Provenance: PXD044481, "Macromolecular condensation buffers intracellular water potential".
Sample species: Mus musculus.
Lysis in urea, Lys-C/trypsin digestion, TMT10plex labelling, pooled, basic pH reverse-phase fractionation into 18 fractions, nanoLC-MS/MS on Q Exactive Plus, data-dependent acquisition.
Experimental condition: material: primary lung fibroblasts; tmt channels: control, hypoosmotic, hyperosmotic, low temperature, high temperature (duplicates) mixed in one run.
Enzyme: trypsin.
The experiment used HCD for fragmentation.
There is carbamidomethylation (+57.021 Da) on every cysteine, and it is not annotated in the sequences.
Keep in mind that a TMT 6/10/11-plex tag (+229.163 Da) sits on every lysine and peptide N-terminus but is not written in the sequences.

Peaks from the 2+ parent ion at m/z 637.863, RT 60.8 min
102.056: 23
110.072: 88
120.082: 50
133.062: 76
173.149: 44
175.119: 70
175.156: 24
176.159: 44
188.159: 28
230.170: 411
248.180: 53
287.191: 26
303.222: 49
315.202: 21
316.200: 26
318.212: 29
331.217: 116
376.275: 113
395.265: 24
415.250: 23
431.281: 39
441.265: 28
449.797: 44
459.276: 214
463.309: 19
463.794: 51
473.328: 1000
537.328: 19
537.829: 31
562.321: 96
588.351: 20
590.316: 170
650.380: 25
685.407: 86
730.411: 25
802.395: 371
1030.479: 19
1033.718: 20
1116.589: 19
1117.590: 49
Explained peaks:
230.170 whole tag
303.222 a1
331.217 b1
376.275 y1
431.281 a2
441.265 b2-H2O
459.276 b2
473.328 y2
562.321 a3
588.351 y3
590.316 b3
685.407 y4
802.395 b5
Candidate peptides:
- TQMPDPK | confident, 99%
Share of listed intensity explained: 74% | Bond coverage: 6 of 6 | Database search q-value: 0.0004 | Protein: Zinc finger protein 706 (Znf706, Q9D115) | Observed mass: 1273.711 Da